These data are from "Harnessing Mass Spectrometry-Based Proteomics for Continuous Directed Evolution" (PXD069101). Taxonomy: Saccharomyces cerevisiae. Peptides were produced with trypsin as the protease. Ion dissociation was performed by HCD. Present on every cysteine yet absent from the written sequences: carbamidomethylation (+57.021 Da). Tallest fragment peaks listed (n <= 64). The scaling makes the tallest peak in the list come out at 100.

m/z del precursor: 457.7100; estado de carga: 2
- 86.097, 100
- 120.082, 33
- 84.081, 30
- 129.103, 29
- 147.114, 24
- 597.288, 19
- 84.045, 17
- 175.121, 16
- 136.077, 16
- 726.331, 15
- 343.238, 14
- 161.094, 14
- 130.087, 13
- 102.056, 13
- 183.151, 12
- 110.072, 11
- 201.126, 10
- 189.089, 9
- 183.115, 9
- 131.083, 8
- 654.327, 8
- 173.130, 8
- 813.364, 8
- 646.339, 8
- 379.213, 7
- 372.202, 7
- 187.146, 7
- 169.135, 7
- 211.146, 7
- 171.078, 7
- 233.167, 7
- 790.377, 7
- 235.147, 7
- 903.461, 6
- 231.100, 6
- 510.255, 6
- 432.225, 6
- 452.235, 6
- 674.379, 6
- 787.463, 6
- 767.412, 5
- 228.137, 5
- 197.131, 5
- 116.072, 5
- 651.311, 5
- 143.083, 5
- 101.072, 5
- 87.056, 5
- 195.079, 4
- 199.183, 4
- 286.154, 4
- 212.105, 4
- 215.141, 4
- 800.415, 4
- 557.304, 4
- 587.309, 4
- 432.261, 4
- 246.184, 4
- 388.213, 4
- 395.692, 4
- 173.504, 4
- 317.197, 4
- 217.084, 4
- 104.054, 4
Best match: TSESMGFR 99%
Modified residues: none
Calculated monoisotopic mass: 913.3964 Da
Explained intensity: 26%
Bonds covered: 6 of 7
From protein: Methylenetetrahydrofolate dehydrogenase [NAD(+)] (MTD1, Q02046)
Residues: 60-67
Organism: Saccharomyces cerevisiae
Observed mass: 913.405 Da
Order taken from the database: G6-F7
Explained peaks:
imm. E-18: 84.045
imm. E: 102.056
imm. M: 104.054
imm. F: 120.082
a2: 161.094
b2-18: 171.078
y1: 175.121
b2: 189.089
y3: 379.213
y4: 510.255
y5: 597.288
y6: 726.331
y7: 813.364